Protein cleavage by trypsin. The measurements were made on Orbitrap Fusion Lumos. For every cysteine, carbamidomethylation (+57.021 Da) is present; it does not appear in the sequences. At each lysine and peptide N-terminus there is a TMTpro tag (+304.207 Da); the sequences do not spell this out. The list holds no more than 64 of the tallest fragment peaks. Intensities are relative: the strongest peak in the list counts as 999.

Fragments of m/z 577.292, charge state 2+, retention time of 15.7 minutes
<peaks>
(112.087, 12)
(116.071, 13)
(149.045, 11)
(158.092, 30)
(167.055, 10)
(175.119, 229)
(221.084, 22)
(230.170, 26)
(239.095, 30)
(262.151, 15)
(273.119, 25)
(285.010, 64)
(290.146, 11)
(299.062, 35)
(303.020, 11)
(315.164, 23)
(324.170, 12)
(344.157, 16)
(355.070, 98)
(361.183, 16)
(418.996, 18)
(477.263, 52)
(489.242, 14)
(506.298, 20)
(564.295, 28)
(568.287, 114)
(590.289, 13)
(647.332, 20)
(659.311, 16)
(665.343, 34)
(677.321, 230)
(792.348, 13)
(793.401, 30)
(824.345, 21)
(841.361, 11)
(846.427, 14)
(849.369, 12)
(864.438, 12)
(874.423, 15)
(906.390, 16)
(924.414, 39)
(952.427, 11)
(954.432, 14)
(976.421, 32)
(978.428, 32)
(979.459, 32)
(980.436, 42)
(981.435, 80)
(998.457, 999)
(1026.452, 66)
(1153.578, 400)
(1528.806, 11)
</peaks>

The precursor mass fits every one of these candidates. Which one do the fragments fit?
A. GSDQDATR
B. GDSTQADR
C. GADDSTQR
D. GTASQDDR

Option: B; peptide: GDSTQADR. The number of matched b and y ions is 5 for A, 13 for B, 3 for C and 5 for D.

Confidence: 99%
Annotated peaks: 112.09 -> imm. R-NH3; 158.09 -> y1-NH3; 175.12 -> y1; 273.12 -> y2-NH3; 290.15 -> y2; 344.16 -> y3-NH3; 361.18 -> y3; 477.26 -> b2; 489.24 -> y4; 564.30 -> b3; 568.29 -> p-H2O²⁺; 590.29 -> y5; 647.33 -> b4-H2O; 659.31 -> y6-H2O; 665.34 -> b4; 677.32 -> y6; 792.35 -> y7; 793.40 -> b5; 846.43 -> b6-H2O; 864.44 -> b6; 979.46 -> b7; 1153.58 -> p